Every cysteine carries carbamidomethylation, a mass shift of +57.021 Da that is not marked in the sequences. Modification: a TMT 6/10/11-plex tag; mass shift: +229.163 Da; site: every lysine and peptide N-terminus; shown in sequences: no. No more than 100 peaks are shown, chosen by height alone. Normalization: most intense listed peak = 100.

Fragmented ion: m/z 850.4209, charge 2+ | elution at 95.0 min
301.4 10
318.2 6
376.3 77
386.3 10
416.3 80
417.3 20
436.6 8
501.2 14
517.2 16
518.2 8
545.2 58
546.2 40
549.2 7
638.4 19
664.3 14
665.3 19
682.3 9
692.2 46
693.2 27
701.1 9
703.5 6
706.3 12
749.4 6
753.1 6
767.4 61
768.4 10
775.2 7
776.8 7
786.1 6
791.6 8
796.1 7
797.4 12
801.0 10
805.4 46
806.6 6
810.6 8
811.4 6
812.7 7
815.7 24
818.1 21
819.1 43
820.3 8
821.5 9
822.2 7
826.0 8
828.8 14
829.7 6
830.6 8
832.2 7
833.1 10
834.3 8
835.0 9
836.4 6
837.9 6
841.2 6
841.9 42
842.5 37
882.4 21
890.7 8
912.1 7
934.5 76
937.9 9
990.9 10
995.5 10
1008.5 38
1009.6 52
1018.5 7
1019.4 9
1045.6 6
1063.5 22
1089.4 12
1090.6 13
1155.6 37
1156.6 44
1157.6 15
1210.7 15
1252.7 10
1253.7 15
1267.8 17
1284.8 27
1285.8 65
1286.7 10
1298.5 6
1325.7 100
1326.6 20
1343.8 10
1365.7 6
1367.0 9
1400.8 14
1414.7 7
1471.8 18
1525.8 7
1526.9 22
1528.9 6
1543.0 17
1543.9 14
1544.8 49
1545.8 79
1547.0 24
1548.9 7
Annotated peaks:
682.3  y5
810.6  y6
1008.5  y8
1155.6  y9
1284.8  y10
301.4  b1
416.3  b2
545.2  b3
1018.5  b7
1089.4  b8
1252.7  b9
1365.7  b10
1525.8  b11
318.2  y2-NH3
665.3  y5-NH3
517.2  a3
664.3  y5-H2O or a4
841.9  parent-H2O++
417.3  b2 iso1
Candidate: ADEFPTQAYICR
Reliability: 0.99
Mods: only the fixed ones
Molecular formula: C72[13C]4H115N18[15N]O23S
Monoisotopic mass: 1698.8238 Da
Precursor mass error: +2.0 ppm
Matched intensity: 22%
Bond coverage: 10 of 11
Source protein: 26S proteasome non-ATPase regulatory subunit 7 B (PAPYR_5107, A0ABQ8UIJ9)
Species: Paratrimastix pyriformis
Precursor neutral mass: 1698.827 Da
Residues the ladder does not order: P5-T6

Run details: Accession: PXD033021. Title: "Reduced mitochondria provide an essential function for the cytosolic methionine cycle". Derived from Paratrimastix pyriformis. Experimental condition: material: cells; tmt channels: differential centrifugation subcellular fractions (LOPIT). Digest: trypsin. The spectra come from Orbitrap Fusion, and fragmentation was by CID. Low-resolution MS/MS; allow 0.5 m/z on fragment masses.